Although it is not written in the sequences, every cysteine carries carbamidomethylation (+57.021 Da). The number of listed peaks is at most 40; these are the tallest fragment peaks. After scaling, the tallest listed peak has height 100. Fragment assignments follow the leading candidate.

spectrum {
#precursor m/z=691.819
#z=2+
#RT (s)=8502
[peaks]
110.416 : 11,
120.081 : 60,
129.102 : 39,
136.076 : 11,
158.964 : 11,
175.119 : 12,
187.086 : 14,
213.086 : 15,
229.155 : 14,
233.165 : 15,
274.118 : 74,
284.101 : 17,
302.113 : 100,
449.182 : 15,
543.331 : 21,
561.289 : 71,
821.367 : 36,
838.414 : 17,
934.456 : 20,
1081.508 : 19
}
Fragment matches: y(5) = 561.289 | y(7) = 821.367 | y(8) = 934.456 | b(2) = 302.113 | b(3) = 449.182 | y(1)-H2O = 129.102 | b(2)-H2O = 284.101 | a(2) = 274.118 | imm(F) = 120.081
Suggested sequence: DWFIEMPTESK
Confidence: high, 90%
Modifications: none
Formula: C63H91N13O20S
Calculated mass: 1381.6224 Da
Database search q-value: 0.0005
Protein match: Microtubule-associated protein 2 (Map2, P20357)
Organism: Mus musculus
Neutral mass: 1381.623 Da
Order not fixed by the main ion series: D1-W2, E5-M6, P7-K11

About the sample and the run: Sample organism: Mus musculus. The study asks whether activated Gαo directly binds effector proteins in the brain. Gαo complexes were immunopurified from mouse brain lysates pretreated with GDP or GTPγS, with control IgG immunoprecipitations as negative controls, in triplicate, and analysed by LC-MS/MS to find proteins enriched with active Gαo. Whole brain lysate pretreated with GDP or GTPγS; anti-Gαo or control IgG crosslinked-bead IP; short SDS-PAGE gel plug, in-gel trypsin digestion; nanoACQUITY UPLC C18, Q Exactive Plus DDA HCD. Protease used: trypsin. Data were collected on Q Exactive Plus.